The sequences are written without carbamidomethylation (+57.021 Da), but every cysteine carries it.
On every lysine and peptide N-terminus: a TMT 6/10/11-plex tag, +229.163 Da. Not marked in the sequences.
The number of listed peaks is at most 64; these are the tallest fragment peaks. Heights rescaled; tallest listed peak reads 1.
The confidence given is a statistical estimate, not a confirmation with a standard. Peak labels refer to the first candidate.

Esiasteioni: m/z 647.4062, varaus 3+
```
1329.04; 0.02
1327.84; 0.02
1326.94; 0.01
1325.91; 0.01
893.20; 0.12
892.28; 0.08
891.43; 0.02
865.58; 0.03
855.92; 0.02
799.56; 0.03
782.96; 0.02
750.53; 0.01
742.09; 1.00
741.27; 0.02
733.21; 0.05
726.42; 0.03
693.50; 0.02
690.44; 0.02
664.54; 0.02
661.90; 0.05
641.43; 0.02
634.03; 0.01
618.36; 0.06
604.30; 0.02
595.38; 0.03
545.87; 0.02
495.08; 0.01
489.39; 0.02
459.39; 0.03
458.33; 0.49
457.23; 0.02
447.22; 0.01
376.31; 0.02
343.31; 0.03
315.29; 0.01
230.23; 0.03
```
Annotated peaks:
- 376.31: y_1
- 489.39: y_2
- 618.36: y_3
- 693.50: y_8++
- 742.09: y_9++
- 799.56: y_10++
- 343.31: b_1
- 458.33: b_2
- 604.30: b_7++
- 661.90: b_8++
- 726.42: b_9++
- 733.21: y_9-H2O++
- 459.39: b_2 isotope
Leading candidate: LDPPVVKDELK - 99%
Mods: only the fixed ones | Formula: C81[13C]12H157N16[15N]3O24 | Error: +0.3 ppm | Matched intensity: 76% | Cleavages seen: 7 of 10 | From protein: Glycine--tRNA ligase 1 (PAPYR_6672, A0ABQ8UJW9) | Location: 188-198 | Taxon: Paratrimastix pyriformis

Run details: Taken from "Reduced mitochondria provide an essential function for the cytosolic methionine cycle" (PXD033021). Sample source (organism): Paratrimastix pyriformis. Sample conditions: material: cells; tmt channels: differential centrifugation subcellular fractions (LOPIT). Peptides were generated by digestion with trypsin. The spectra come from Orbitrap Fusion, and fragmentation was by CID. Fragment masses are of low resolution, good to about 0.5 m/z.